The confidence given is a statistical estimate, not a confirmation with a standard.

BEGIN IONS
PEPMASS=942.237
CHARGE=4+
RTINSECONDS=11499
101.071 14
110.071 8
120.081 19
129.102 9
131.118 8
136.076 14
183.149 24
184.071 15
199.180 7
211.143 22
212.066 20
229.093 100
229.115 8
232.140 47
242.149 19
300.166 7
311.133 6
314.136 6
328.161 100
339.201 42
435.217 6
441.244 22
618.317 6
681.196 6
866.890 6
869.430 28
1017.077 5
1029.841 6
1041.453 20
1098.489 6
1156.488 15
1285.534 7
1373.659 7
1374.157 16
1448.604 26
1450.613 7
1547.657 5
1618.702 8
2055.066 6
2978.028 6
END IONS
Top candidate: NNVILQPLQPDTPYKITVIAVYEDGDGGHLTGN[Deamidated]GR
Match confidence: 90%
Next best: none in contention
Modified residues: deamidation on N33
Chemical formula: C166H261N45O55
Bonds covered: 13 of 34
Protein match: Collagen alpha-1(XII) chain (COL12A1, Q99715)
Position in protein: 2078-2112
Organism: Homo sapiens
Measured neutral mass: 3764.919 Da
Stretches of unproven order: L5-Q9, P10-I19, G25-D26, G27-H29, L30-N33, G34-R35
Matched peaks: 101.071 immonium Q; 110.071 immonium H; 136.076 immonium Y; 183.149 int. PL-CO; 211.143 int. PL; 212.066 b2-NH3; 229.093 b2; 232.140 y2; 242.149 int. LQ; 300.166 a3; 311.133 b3-NH3; 314.136 int. PDT; 328.161 b3; 339.201 int. LQP; 435.217 y9++; 441.244 b4; 618.317 y6; 869.430 y9; 1041.453 y11; 1156.488 y12; 1285.534 y13; 1373.659 y26++; 1374.157 y26++ isotope; 1448.604 y14; 1547.657 y15; 1618.702 y16

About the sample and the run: Taxon: Homo sapiens. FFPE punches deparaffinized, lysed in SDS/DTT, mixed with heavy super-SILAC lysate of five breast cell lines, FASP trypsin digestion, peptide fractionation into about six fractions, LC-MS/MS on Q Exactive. Sample details: material: breast tumour tissue (FFPE) spiked with super-SILAC mix. The peptides come from proteins digested with trypsin. The fragmentation method was HCD.